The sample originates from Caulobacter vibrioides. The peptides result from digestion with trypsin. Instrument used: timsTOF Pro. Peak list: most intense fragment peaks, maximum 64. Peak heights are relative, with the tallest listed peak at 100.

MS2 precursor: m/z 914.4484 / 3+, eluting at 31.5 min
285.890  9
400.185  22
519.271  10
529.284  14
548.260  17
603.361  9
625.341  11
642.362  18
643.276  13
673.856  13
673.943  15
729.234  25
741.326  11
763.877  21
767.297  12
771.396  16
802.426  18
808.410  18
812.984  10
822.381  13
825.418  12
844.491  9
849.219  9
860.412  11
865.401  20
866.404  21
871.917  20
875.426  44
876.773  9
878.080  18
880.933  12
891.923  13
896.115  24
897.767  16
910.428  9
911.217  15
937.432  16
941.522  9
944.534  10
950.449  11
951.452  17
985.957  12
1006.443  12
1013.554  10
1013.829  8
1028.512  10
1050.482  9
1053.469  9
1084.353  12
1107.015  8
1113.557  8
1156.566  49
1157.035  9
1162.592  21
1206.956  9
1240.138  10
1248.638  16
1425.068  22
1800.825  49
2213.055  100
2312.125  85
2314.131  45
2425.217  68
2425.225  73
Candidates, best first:
1. NMALVLEAVASNERDFAEYVSVDAK (prob. 90%)
Calculated mass: 2740.3378 Da
Error: -5.3 ppm
Protein's organism: Caulobacter vibrioides
Residues the ladder does not order: N1-M2, S11-F16, E18-V20, S21-K25
Peak labels:
y20	2213.055
y21	2312.125
y22	2425.225
y21^2+	1156.566
y16	1800.825
b16-H2O^2+	871.917
y15^2+	865.401
b6	642.362
b7	771.396
y23^2+	1248.638
b5	529.284
y16-H2O^2+	891.923
b16^2+	880.933
y18^2+	985.957
b8-NH3	825.418
b6-NH3	625.341
y17^2+	950.449
y5	519.271
y23-NH3^2+	1240.138
y19^2+	1050.482
y8	910.428
b9	941.522
y20^2+	1107.015